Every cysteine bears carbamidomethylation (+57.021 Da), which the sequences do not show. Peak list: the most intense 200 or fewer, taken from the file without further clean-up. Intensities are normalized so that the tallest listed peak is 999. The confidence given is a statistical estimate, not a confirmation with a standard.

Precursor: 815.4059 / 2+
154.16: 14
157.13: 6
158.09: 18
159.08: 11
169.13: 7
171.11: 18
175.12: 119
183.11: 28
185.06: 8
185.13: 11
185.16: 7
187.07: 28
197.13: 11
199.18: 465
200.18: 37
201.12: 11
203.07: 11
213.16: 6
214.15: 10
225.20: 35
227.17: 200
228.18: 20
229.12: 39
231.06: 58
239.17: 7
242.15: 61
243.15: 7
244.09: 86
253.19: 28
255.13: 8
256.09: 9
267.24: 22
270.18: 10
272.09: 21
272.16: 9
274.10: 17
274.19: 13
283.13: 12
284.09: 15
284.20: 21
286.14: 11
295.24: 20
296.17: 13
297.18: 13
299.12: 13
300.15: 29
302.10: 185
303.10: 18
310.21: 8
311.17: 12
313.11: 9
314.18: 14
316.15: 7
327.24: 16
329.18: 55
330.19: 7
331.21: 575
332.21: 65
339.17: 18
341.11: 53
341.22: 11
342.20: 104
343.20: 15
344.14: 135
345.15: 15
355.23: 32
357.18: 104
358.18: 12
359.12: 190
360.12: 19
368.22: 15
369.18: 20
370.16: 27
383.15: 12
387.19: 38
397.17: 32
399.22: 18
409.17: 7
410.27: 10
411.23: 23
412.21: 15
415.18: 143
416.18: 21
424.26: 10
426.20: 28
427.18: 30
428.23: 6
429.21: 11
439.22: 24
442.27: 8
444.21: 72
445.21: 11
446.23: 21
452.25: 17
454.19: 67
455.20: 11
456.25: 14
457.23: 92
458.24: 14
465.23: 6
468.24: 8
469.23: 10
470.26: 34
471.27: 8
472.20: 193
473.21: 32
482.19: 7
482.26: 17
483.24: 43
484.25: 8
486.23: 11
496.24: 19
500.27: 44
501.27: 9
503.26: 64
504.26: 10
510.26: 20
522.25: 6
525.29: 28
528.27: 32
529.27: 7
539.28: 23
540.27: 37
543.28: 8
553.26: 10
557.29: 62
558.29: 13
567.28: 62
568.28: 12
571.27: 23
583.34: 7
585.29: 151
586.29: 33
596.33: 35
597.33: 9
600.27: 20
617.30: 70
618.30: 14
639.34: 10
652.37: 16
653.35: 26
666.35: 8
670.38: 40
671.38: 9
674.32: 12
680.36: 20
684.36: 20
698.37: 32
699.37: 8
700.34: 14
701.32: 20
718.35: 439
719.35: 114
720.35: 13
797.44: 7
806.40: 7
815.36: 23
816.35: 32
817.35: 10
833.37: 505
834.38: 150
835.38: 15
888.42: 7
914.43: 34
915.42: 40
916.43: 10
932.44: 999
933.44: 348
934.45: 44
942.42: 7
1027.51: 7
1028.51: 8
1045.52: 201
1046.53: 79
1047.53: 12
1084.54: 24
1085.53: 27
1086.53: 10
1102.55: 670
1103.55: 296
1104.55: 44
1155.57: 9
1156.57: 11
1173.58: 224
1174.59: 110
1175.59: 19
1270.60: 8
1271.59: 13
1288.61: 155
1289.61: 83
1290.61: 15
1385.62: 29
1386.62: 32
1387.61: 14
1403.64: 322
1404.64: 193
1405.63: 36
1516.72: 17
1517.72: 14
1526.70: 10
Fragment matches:
158.09  y_1-NH3
159.08  internal DA-CO
171.11  internal GI
175.12  y_1
185.16  internal IV-CO
187.07  internal DA
199.18  a_2
200.18  a_2 iso1
201.12  internal LD-CO
203.07  internal DD-CO
213.16  internal IV
227.17  b_2
228.18  b_2 iso1
229.12  internal LD
231.06  internal DD
242.15  internal AGI
243.15  internal AGI iso1
244.09  internal DAG
270.18  internal GIV
274.19  y_2
302.10  internal DDA
303.10  internal DDA iso1
314.18  y_3-NH3
316.15  internal VDT
331.21  y_3
332.21  y_3 iso1
341.22  internal AGIV
342.20  b_3
343.20  b_3 iso1
344.14  internal LDD
345.15  internal LDD iso1
357.18  internal DAGI
358.18  internal DAGI iso1
359.12  internal DDAG
360.12  internal DDAG iso1
415.18  internal LDDA
416.18  internal LDDA iso1
428.23  y_4-H2O
429.21  y_4-NH3
439.22  b_4-H2O
446.23  y_4
457.23  b_4
458.24  b_4 iso1
486.23  y_5-NH3
500.27  a_5
501.27  a_5 iso1
503.26  y_5
504.26  y_5 iso1
510.26  b_5-H2O
528.27  b_5
529.27  b_5 iso1
557.29  a_6
558.29  a_6 iso1
567.28  b_6-H2O
568.28  b_6-H2O iso1
585.29  b_6
586.29  b_6 iso1
600.27  y_6-NH3
617.30  y_6
618.30  y_6 iso1
670.38  a_7
671.38  a_7 iso1
680.36  b_7-H2O
698.37  b_7
699.37  b_7 iso1
700.34  y_7-H2O
701.32  y_7-NH3
718.35  y_7
719.35  y_7 iso1
720.35  y_7 iso2
797.44  b_8
806.40  prec-H2O^2+
833.37  y_8
834.38  y_8 iso1
835.38  y_8 iso2
914.43  y_9-H2O
915.42  y_9-NH3
916.43  y_9-NH3 iso1
932.44  y_9
933.44  y_9 iso1
934.45  y_9 iso2
1027.51  y_10-H2O
1028.51  y_10-NH3
1045.52  y_10
1046.53  y_10 iso1
1047.53  y_10 iso2
1084.54  y_11-H2O
1085.53  y_11-NH3
1086.53  y_11-NH3 iso1
1102.55  y_11
1103.55  y_11 iso1
1104.55  y_11 iso2
1155.57  y_12-H2O
1156.57  y_12-NH3
1173.58  y_12
1174.59  y_12 iso1
1175.59  y_12 iso2
1270.60  y_13-H2O
1271.59  y_13-NH3
1288.61  y_13
1289.61  y_13 iso1
1290.61  y_13 iso2
1385.62  y_14-H2O
1386.62  y_14-NH3
1387.61  y_14-NH3 iso1
1403.64  y_14
1404.64  y_14 iso1
1516.72  y_15
1517.72  y_15 iso1
Match: LLDDAGIVDTNGDGVR - confident
Elemental formula: C67H112N20O27
Mass error: -2.0 ppm
Intensity explained: 83%
Cleavages seen: 15 of 15
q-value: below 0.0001
Protein: Peptide/opine/nickel uptake family ABC transporter, periplasmic substrate-binding protein (SPO2814, Q5LPN4)
Position in protein: 378-393
Order not fixed by the main ion series: none

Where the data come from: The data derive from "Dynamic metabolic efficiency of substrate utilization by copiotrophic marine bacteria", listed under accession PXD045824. Organisms in this study: Alteromonas macleodii and Ruegeria pomeroyi DSS-3. Sample conditions: strain: DSS-3; material: cells; medium: acetate. Peptides were produced with trypsin as the protease. The measurements were made on Orbitrap Fusion.